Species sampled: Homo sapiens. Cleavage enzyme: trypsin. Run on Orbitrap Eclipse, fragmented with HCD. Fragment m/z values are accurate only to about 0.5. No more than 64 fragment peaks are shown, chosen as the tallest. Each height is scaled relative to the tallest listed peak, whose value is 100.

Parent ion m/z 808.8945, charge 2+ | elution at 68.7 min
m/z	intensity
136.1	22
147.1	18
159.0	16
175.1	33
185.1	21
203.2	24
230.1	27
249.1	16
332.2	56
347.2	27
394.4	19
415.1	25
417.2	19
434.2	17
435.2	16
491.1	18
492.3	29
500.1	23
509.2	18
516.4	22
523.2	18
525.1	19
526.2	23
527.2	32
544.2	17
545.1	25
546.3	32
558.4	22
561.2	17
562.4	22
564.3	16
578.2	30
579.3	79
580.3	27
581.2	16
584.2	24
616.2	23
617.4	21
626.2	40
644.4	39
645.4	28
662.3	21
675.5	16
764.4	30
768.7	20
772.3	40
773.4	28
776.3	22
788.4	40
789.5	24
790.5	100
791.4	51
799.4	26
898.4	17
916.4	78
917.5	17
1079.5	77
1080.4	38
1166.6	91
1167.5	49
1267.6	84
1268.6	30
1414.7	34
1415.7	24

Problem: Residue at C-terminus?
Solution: The residue is arginine (R).

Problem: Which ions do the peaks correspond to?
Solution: 175.1 [y1], 417.2 [y3], 546.3 [y4], 788.4 [y6], 916.4 [y7], 1079.5 [y8], 1166.6 [y9], 1267.6 [y10], 1414.7 [y11], 203.2 [b2], 898.4 [y7-18], 185.1 [b2-18], 332.2 [b3-18], 136.1 [imm Y], 789.5 [y6 M+1], 917.5 [y7 M+1], 1080.4 [y8 M+1], 1167.5 [y9 M+1], 1268.6 [y10 M+1], 1415.7 [y11 M+1]

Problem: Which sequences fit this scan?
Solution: TTFTSYQLEELER
Conf.: 0.99

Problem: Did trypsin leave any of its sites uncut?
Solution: None were missed.

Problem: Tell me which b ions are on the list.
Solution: b2.

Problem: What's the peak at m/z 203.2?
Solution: What appears at m/z 203.2 is b2, namely the first 2 residues (TT), charge 1+.

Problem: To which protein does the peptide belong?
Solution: Homeobox protein ARX (ARX, Q96QS3), residues 333 to 345.